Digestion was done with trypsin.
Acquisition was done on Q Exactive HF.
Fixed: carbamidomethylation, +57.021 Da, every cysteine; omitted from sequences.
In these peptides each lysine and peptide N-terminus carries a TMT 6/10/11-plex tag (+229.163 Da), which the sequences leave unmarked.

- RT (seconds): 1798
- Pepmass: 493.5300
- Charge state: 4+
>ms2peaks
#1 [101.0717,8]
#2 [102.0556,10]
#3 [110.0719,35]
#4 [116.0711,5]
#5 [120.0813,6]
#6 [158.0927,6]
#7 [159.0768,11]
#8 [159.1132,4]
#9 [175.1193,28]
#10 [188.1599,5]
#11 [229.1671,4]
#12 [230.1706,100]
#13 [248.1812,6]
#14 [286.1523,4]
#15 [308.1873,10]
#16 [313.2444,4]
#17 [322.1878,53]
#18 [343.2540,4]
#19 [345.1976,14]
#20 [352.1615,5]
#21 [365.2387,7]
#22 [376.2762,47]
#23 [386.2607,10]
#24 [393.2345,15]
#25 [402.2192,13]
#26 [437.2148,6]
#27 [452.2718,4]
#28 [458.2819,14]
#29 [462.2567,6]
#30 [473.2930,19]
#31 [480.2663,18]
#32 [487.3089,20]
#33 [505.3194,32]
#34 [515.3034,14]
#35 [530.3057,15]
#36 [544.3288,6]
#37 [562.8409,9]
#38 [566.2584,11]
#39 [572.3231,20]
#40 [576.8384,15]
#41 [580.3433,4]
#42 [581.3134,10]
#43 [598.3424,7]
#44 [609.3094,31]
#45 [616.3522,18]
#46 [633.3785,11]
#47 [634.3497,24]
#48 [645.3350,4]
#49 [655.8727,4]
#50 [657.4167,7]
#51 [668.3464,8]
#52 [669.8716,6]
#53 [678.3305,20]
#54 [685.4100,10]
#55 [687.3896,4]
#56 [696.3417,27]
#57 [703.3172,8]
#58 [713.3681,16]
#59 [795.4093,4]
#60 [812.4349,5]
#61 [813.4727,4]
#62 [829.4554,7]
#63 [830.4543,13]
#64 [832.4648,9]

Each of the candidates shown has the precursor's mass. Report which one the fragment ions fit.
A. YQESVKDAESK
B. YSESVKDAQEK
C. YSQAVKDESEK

B, which is YSESVKDAQEK. Match counts for b and y ions: 2 for A, 11 for B and 4 for C.

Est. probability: 0.99
What each peak is: {"376.2762": "y1", "505.3194": "y2", "633.3785": "y3", "393.2345": "b1", "480.2663": "b2", "609.3094": "b3", "696.3417": "b4", "795.4093": "b5", "576.8384": "b6++", "634.3497": "b7++", "669.8716": "b8++", "487.3089": "y2-H2O", "616.3522": "y3-NH3", "308.1873": "y3-H2O++", "687.3896": "y4-NH3", "580.3433": "y6-NH3++", "462.2567": "b2-H2O", "678.3305": "b4-H2O", "365.2387": "a1", "452.2718": "a2", "581.3134": "a3", "668.3464": "a4", "544.3288": "int KDA", "101.0717": "imm Q", "102.0556": "imm E", "230.1706": "tag ion"}